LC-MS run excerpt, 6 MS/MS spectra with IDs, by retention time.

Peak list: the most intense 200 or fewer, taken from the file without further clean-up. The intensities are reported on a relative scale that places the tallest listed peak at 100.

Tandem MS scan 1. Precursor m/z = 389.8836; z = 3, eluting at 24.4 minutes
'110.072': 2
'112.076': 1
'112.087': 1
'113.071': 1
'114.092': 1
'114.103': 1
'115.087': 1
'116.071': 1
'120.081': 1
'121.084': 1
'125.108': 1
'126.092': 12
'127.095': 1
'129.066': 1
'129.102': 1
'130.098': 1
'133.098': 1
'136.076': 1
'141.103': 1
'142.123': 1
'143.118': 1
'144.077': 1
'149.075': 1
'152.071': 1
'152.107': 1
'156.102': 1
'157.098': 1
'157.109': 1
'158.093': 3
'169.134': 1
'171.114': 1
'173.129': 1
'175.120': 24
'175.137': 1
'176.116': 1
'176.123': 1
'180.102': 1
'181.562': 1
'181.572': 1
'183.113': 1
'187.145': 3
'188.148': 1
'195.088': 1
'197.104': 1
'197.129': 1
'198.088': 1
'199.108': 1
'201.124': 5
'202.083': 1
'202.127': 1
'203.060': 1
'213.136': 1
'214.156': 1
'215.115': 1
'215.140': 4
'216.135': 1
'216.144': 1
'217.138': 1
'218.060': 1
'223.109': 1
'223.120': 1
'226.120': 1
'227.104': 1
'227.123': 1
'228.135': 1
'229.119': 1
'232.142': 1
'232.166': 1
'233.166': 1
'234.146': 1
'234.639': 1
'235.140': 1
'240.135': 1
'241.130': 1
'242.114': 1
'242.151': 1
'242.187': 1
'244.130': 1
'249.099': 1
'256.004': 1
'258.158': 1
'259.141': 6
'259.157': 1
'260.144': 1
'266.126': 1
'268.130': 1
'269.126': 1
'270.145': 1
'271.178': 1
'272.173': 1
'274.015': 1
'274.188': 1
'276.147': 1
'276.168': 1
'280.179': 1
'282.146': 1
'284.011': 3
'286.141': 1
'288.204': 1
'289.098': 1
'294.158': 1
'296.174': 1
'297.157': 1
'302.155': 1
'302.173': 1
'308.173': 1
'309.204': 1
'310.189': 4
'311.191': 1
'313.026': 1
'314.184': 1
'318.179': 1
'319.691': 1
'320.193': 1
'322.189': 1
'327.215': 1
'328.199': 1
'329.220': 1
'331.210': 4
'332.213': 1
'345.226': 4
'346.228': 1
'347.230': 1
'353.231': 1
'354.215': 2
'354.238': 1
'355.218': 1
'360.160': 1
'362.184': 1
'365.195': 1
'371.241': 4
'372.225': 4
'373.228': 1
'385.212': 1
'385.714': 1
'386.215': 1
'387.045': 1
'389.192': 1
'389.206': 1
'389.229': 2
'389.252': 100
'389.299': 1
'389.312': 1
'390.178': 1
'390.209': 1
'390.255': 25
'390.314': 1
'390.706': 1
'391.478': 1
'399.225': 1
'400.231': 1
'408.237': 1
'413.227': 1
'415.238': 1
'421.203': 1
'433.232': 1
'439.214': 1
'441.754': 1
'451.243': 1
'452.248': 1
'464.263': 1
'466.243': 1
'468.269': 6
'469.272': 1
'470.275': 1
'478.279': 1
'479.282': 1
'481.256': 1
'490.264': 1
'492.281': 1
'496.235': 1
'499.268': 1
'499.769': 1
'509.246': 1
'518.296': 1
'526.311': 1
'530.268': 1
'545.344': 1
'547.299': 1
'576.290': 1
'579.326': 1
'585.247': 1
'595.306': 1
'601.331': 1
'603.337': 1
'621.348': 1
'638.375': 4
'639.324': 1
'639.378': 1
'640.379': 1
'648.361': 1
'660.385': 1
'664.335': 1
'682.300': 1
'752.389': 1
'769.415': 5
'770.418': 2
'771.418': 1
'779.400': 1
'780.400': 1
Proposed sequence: K[Acetyl]DIMK[Acetyl]HGVR (probable)
Organism: Saccharomyces cerevisiae
Observed mass: 1166.629 Da
Residues the ladder does not order: none
Matched peaks: y1 = 175.120 | y2 = 274.188 | y3 = 331.210 | y4 = 468.269 | y4^2 = 234.639 | y5 = 638.375 | y5^2 = 319.691 | y6 = 769.415 | y6^2 = 385.212 | y7^2 = 441.754 | y8^2 = 499.268 | b2 = 286.141 | b3 = 399.225 | b4 = 530.268 | y1-H2O = 157.109 | y1-NH3 = 158.093 | y3-NH3 = 314.184 | y4-NH3 = 451.243 | y5-NH3 = 621.348 | y6-NH3 = 752.389 | y8-H2O^2 = 490.264 | b2-H2O = 268.130 | b7-NH3^2 = 439.214 | a1 = 143.118 | int(GV-CO) = 129.102 | int(GV) = 157.098 | int(HG) = 195.088 | int(DI-CO) = 201.124 | int(DI) = 229.119 | int(K[Acetyl]H-CO) = 280.179 | int(HGV) = 294.158 | int(MK[Acetyl]) = 302.155 | int(K[Acetyl]H) = 308.173 | int(DIM) = 360.160 | int(K[Acetyl]HG) = 365.195 | int(IMK[Acetyl]) = 415.238 | int(K[Acetyl]HGV) = 464.263 | int(MK[Acetyl]HG) = 496.235 | immonium H = 110.072 | immonium R-NH3 = 112.087 | immonium K(ac)-NH3 = 126.092 | immonium K(ac)-NH3 M+1 = 127.095 | y1 M+1 = 176.123 | int(DI-CO) M+1 = 202.127 | y4^2 M+1 = 235.140 | y5^2 M+1 = 320.193 | y3 M+1 = 332.213 | y6^2 M+1 = 385.714 | y6^2 M+2 = 386.215 | b3 M+1 = 400.231 | y4-NH3 M+1 = 452.248 | y4 M+1 = 469.272 | y4 M+2 = 470.275 | y8^2 M+1 = 499.769 | y5 M+1 = 639.378 | y5 M+2 = 640.379 | y6 M+1 = 770.418 | y6 M+2 = 771.418

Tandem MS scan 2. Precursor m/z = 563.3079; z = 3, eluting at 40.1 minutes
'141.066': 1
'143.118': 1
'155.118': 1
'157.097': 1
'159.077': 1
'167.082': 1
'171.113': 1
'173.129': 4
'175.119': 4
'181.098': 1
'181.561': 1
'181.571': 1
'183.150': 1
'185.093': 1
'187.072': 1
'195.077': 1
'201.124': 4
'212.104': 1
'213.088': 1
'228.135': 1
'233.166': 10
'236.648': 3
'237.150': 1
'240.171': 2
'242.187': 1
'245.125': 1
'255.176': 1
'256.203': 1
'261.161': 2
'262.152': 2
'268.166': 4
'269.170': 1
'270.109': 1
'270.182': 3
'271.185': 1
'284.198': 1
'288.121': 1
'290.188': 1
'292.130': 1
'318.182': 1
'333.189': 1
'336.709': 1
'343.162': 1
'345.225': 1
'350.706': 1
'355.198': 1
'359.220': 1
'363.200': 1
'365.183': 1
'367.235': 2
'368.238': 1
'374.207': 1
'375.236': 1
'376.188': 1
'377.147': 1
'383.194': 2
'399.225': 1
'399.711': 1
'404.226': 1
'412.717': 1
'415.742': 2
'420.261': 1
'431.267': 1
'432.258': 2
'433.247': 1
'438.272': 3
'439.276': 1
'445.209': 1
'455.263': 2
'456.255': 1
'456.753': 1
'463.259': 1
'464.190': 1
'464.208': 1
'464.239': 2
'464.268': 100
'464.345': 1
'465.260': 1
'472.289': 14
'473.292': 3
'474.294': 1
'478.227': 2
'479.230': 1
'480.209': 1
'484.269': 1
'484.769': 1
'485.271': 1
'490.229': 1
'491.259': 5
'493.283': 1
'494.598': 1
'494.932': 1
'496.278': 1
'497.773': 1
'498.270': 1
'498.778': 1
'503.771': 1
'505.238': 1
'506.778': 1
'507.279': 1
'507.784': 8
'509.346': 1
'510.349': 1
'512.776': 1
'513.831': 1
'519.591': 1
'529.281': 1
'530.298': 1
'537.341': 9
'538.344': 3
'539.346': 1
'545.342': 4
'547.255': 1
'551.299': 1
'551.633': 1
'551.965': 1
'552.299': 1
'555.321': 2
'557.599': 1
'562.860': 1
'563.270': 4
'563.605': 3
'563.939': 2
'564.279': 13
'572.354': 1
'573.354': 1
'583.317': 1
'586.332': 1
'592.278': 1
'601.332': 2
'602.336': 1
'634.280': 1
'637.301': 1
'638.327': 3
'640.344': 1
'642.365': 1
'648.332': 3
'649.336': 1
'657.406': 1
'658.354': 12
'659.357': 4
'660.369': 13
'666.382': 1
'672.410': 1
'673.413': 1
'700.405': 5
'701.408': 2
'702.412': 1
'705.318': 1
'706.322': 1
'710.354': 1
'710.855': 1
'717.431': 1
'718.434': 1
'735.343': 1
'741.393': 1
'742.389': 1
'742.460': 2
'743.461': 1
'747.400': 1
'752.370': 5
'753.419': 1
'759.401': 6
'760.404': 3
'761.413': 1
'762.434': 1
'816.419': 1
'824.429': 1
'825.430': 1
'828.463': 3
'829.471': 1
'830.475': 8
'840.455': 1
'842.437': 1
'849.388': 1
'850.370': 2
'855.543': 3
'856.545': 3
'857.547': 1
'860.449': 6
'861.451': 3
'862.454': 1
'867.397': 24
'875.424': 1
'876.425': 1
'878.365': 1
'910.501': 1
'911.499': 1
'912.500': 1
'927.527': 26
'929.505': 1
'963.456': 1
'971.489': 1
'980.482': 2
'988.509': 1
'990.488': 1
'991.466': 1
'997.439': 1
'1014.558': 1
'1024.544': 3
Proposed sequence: K[Acetyl]PK[Acetyl]VYQTTGEPLSR (probable)
Organism: Saccharomyces cerevisiae
Observed mass: 1686.902 Da
Residues the ladder does not order: K1-P2
Matched peaks: y1 = 175.119 | y2 = 262.152 | y3 = 375.236 | y4 = 472.289 | y4^2 = 236.648 | y5 = 601.332 | y6 = 658.354 | y7 = 759.401 | y8 = 860.449 | y9 = 988.509 | b2 = 268.166 | b3 = 438.272 | b4 = 537.341 | b5 = 700.405 | b5^2 = 350.706 | b6 = 828.463 | b7 = 929.505 | b7^2 = 465.260 | y2-NH3 = 245.125 | y4-NH3 = 455.263 | y4-NH3^2 = 228.135 | y5-H2O = 583.317 | y6-H2O = 640.344 | y7-H2O = 741.393 | y8-H2O = 842.437 | y9-NH3 = 971.489 | b3-H2O = 420.261 | b7-H2O = 911.499 | b7-H2O^2 = 456.255 | b8-H2O^2 = 506.778 | b11-H2O^2 = 648.332 | a1 = 143.118 | a2 = 240.171 | a4 = 509.346 | a5 = 672.410 | int(TGE-H2O) = 270.109 | int(TGE) = 288.121 | int(PK[Acetyl]V) = 367.235 | int(K[Acetyl]VY) = 433.247 | int(PK[Acetyl]VY) = 530.298 | y4^2 M+1 = 237.150 | b2 M+1 = 269.170 | int(PK[Acetyl]V) M+1 = 368.238 | b3 M+1 = 439.276 | b7-H2O^2 M+1 = 456.753 | y4 M+1 = 473.292 | y4 M+2 = 474.294 | b8-H2O^2 M+1 = 507.279 | a4 M+1 = 510.349 | b4 M+1 = 538.344 | b4 M+2 = 539.346 | y5 M+1 = 602.336 | y6 M+1 = 659.357 | a5 M+1 = 673.413 | b5 M+1 = 701.408 | b5 M+2 = 702.412 | y7 M+1 = 760.404 | y7 M+2 = 761.413 | b6 M+1 = 829.471 | y8 M+1 = 861.451 | y8 M+2 = 862.454 | b7-H2O M+1 = 912.500

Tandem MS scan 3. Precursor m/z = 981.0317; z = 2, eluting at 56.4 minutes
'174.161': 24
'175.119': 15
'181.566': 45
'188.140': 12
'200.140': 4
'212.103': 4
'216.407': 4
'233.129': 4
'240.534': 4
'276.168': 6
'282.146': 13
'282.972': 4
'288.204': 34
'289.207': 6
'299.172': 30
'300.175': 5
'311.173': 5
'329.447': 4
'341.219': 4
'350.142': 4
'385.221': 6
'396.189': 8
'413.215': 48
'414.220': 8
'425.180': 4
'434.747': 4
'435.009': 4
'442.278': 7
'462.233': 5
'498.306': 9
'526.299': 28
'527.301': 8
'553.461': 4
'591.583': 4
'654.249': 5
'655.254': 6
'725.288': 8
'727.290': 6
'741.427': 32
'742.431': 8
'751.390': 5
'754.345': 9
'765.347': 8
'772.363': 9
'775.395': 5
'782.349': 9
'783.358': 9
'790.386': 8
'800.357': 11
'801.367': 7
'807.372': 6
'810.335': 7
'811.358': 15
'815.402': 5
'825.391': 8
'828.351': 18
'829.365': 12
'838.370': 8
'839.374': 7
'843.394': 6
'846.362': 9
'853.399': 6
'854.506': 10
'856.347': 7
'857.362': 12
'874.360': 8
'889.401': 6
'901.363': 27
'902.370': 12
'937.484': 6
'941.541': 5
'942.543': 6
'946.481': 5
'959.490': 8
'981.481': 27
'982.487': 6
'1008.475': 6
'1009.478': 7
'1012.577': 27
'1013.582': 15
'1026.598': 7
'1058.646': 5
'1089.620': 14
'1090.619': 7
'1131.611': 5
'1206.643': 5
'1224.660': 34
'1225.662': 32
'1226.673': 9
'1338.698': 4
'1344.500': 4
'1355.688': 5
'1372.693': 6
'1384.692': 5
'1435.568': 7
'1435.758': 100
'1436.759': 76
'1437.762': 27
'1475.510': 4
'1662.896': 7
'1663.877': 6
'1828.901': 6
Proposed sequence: K[Acetyl]QNLPNPDASLPK[Acetyl]ADLR (probable)
Organism: Saccharomyces cerevisiae
Observed mass: 1960.049 Da
Residues the ladder does not order: K1-Q2, P7-D8, P12-D15
Matched peaks: y1 = 175.119 | y2 = 288.204 | y6 = 741.427 | y7 = 854.506 | y8 = 941.541 | y9 = 1012.577 | y11 = 1224.660 | y12 = 1338.698 | y13 = 1435.758 | y15 = 1662.896 | b2 = 299.172 | b3 = 413.215 | b4 = 526.299 | y11-H2O = 1206.643 | b2-NH3 = 282.146 | b3-NH3 = 396.189 | a3 = 385.221 | a4 = 498.306 | int(PN) = 212.103 | y2 M+1 = 289.207 | b2 M+1 = 300.175 | b3 M+1 = 414.220 | b4 M+1 = 527.301 | y6 M+1 = 742.431 | y9 M+1 = 1013.582 | y11 M+1 = 1225.662 | y11 M+2 = 1226.673 | y13 M+1 = 1436.759 | y13 M+2 = 1437.762

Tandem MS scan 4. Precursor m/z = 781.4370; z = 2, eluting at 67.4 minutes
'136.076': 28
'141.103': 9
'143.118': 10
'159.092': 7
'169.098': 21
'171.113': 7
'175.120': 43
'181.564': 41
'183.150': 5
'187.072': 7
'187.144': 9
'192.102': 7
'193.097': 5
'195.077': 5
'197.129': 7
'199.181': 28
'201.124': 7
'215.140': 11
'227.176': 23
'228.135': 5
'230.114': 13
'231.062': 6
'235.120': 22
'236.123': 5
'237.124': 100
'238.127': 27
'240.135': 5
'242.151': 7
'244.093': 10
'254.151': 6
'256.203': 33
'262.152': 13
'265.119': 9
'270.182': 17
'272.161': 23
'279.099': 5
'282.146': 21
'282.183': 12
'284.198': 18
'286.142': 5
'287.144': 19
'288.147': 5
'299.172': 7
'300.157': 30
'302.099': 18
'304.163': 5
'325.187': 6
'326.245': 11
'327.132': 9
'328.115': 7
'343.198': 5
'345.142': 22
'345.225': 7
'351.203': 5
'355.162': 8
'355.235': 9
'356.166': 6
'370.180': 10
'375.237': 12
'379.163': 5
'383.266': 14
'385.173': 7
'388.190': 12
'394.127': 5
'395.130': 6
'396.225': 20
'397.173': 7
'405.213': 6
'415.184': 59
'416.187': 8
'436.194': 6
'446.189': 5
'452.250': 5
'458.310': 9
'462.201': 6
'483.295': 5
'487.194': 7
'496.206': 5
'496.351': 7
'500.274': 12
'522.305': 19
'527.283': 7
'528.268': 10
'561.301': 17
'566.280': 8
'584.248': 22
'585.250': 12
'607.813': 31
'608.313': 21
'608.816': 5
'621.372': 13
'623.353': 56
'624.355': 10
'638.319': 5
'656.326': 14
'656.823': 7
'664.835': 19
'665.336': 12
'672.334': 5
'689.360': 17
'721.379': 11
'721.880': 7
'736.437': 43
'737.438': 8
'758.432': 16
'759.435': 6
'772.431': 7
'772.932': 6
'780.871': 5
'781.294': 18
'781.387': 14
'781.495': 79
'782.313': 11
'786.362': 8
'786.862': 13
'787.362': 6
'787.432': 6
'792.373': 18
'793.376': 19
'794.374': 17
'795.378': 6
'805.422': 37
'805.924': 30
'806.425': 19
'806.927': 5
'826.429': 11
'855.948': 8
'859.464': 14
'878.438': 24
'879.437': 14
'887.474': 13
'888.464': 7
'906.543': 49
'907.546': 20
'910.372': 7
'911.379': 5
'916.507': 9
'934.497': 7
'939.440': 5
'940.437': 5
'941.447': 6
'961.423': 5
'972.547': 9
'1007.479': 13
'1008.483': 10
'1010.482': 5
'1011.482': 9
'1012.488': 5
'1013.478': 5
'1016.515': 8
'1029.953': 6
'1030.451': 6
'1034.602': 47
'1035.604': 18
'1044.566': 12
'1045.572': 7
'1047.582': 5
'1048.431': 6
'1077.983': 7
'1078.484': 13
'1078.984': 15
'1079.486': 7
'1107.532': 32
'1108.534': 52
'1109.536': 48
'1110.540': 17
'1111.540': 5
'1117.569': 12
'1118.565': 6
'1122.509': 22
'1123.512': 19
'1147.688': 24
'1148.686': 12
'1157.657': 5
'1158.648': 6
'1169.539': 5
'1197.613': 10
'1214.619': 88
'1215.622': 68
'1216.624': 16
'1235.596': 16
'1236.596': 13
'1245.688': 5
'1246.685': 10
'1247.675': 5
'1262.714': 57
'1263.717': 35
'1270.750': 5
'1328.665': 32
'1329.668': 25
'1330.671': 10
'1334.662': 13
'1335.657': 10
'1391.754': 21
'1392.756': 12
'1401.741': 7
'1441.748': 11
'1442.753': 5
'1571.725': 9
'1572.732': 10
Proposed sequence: K[Acetyl]EDLQK[Acetyl]ITFLSR (probable)
Organism: Saccharomyces cerevisiae
Observed mass: 1560.859 Da
Residues the ladder does not order: none
Matched peaks: y1 = 175.120 | y2 = 262.152 | y3 = 375.237 | y4 = 522.305 | y5 = 623.353 | y6 = 736.437 | y7 = 906.543 | y8 = 1034.602 | y9 = 1147.688 | y10 = 1262.714 | y11 = 1391.754 | b2 = 300.157 | b3 = 415.184 | b4 = 528.268 | b5 = 656.326 | b6 = 826.429 | y10-NH3 = 1245.688 | b2-H2O = 282.146 | b3-H2O = 397.173 | b5-H2O = 638.319 | a1 = 143.118 | a2 = 272.161 | a4 = 500.274 | precursor-H2O^2 = 772.431 | int(DLQK[Acetyl]) = 527.283 | b3 M+1 = 416.187 | y5 M+1 = 624.355 | y6 M+1 = 737.438 | precursor-H2O^2 M+1 = 772.932 | y7 M+1 = 907.546 | y8 M+1 = 1035.604 | y9 M+1 = 1148.686 | y10 M+1 = 1263.717 | y11 M+1 = 1392.756

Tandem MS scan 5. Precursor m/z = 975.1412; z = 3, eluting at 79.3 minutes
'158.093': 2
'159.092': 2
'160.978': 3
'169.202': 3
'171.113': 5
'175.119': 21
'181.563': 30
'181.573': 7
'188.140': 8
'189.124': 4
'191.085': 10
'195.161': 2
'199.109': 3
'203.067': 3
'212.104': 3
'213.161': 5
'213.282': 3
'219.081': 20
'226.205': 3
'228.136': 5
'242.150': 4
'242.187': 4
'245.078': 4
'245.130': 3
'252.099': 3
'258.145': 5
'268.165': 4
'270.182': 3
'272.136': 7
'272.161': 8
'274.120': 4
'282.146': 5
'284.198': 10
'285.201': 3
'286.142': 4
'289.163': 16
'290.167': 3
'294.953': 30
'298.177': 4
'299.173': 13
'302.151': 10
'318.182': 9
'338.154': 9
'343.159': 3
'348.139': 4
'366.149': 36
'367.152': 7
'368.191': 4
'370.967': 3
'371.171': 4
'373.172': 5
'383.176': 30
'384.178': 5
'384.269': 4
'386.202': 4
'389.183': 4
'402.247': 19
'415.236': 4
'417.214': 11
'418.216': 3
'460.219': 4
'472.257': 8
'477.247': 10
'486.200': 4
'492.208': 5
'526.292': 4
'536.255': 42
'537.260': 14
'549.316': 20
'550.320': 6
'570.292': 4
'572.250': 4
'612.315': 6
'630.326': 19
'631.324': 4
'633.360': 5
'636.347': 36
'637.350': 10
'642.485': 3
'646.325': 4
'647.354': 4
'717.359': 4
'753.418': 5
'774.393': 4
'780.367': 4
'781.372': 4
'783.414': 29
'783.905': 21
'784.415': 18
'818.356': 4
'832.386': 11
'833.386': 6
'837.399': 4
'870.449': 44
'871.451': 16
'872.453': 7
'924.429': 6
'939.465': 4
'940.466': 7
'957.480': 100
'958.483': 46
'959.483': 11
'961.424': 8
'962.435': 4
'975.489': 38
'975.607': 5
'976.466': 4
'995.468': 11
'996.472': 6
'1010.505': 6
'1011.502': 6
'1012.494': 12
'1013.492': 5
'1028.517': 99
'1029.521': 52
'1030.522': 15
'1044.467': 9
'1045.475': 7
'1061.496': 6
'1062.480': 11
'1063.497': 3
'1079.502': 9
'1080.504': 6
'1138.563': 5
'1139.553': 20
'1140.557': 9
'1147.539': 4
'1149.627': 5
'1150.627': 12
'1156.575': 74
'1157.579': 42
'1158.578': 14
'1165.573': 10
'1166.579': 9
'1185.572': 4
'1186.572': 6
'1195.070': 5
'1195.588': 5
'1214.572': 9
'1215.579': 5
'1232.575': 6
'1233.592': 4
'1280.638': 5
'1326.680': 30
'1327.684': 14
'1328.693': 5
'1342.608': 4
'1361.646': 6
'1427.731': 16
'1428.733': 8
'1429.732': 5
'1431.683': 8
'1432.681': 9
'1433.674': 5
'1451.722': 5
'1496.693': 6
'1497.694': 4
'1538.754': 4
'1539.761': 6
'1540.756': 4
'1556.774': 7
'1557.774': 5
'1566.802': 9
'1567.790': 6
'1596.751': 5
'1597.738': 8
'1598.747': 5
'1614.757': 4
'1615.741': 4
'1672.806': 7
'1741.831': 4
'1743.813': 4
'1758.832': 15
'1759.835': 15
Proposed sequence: M[Oxidation]AFK[Acetyl]PFGSAK[Acetyl]SDETK[Acetyl]QASSFSFLNR (probable)
Organism: Saccharomyces cerevisiae
Observed mass: 2922.402 Da
Residues the ladder does not order: M1-A2, P5-G7, S11-D12
Matched peaks: y1 = 175.119 | y2 = 289.163 | y3 = 402.247 | y4 = 549.316 | y5 = 636.347 | y6 = 783.414 | y7 = 870.449 | y8 = 957.480 | y9 = 1028.517 | y10 = 1156.575 | y11 = 1326.680 | y12 = 1427.731 | y13 = 1556.774 | y15 = 1758.832 | b2 = 219.081 | b3 = 366.149 | b4 = 536.255 | b7 = 837.399 | b8 = 924.429 | b9 = 995.468 | b10 = 1165.573 | b14 = 1597.738 | y1-NH3 = 158.093 | y2-NH3 = 272.136 | y8-H2O = 939.465 | y9-H2O = 1010.505 | y10-H2O = 1138.563 | y10-NH3 = 1139.553 | y13-H2O = 1538.754 | y13-NH3 = 1539.761 | y21-H2O^2 = 1185.572 | b3-CH4SO = 302.151 | b3-H2O = 348.139 | b4-CH4SO = 472.257 | b13-CH4SO = 1432.681 | b19-NH3^2 = 1062.480 | a2 = 191.085 | a3 = 338.154 | int(SD) = 203.067 | int(LN) = 228.136 | int(AK[Acetyl]) = 242.150 | int(DE) = 245.078 | int(PF) = 245.130 | int(K[Acetyl]S) = 258.145 | int(K[Acetyl]P) = 268.165 | int(TK[Acetyl]) = 272.161 | int(K[Acetyl]Q) = 299.173 | int(FK[Acetyl]) = 318.182 | int(K[Acetyl]SD) = 373.172 | int(GSAK[Acetyl]) = 386.202 | int(PFGS) = 389.183 | int(FK[Acetyl]P) = 415.236 | int(PFGSA) = 460.219 | int(PFGSAK[Acetyl]) = 630.326 | y2 M+1 = 290.167 | b3 M+1 = 367.152 | b4 M+1 = 537.260 | y4 M+1 = 550.320 | int(PFGSAK[Acetyl]) M+1 = 631.324 | y5 M+1 = 637.350 | y6 M+1 = 784.415 | y7 M+1 = 871.451 | y7 M+2 = 872.453 | y8 M+1 = 958.483 | y8 M+2 = 959.483 | b9 M+1 = 996.472 | y9-H2O M+1 = 1011.502 | y9 M+1 = 1029.521 | y9 M+2 = 1030.522 | y10-NH3 M+1 = 1140.557 | y10 M+1 = 1157.579 | y10 M+2 = 1158.578 | b10 M+1 = 1166.579 | y11 M+1 = 1327.684 | y11 M+2 = 1328.693 | y12 M+1 = 1428.733 | y12 M+2 = 1429.732 | b13-CH4SO M+1 = 1433.674 | y13-NH3 M+1 = 1540.756 | y13 M+1 = 1557.774 | b14 M+1 = 1598.747 | y15 M+1 = 1759.835

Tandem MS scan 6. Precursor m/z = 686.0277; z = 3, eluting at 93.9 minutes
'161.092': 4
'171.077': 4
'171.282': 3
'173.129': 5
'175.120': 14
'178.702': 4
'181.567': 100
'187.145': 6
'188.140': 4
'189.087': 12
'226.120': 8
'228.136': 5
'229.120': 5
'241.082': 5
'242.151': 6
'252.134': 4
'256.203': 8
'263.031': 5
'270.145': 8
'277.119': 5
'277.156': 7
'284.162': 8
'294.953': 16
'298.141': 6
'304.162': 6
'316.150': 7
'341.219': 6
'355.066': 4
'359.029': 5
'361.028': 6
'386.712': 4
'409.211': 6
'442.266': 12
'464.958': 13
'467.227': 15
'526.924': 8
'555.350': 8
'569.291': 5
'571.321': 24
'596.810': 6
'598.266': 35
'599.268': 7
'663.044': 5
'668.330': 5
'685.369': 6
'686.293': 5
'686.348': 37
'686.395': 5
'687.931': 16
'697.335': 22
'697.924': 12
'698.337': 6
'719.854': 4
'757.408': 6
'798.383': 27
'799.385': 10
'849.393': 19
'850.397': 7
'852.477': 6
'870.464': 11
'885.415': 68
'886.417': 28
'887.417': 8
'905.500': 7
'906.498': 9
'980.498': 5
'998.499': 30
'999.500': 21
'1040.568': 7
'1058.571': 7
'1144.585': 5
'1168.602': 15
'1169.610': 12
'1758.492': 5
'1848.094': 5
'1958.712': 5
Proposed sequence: STLDSLTK[Acetyl]K[Acetyl]LSTVMYER (probable)
Organism: Saccharomyces cerevisiae
Observed mass: 2055.061 Da
Residues the ladder does not order: S1-T2, L3-K8
Matched peaks: y1 = 175.120 | y2 = 304.162 | y3 = 467.227 | y4 = 598.266 | y5 = 697.335 | y6 = 798.383 | y7 = 885.415 | y8 = 998.499 | y9 = 1168.602 | b2 = 189.087 | b9 = 1058.571 | y8-H2O = 980.498 | b2-H2O = 171.077 | b3-H2O = 284.162 | b8-H2O = 870.464 | b9-H2O = 1040.568 | a2 = 161.092 | int(LD) = 229.120 | int(LDS-H2O) = 298.141 | int(LDS) = 316.150 | int(K[Acetyl]K[Acetyl]) = 341.219 | int(TK[Acetyl]K[Acetyl]) = 442.266 | int(LTK[Acetyl]K[Acetyl]) = 555.350 | y4 M+1 = 599.268 | y5 M+1 = 698.337 | y6 M+1 = 799.385 | y7 M+1 = 886.417 | y7 M+2 = 887.417 | y8 M+1 = 999.500 | y9 M+1 = 1169.610

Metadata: The sample was prepared from Saccharomyces cerevisiae. Bead-beating lysis, reduction/alkylation, LysC digestion (or Sulfo-NHS acetylation plus trypsin for Lys variants), C18 stage-tip desalting; C18 nanoLC 95-min gradient, Orbitrap Eclipse data-dependent HCD MS/MS. Digestion enzyme: trypsin. Mass spectrometer Orbitrap Eclipse, fragmentation HCD.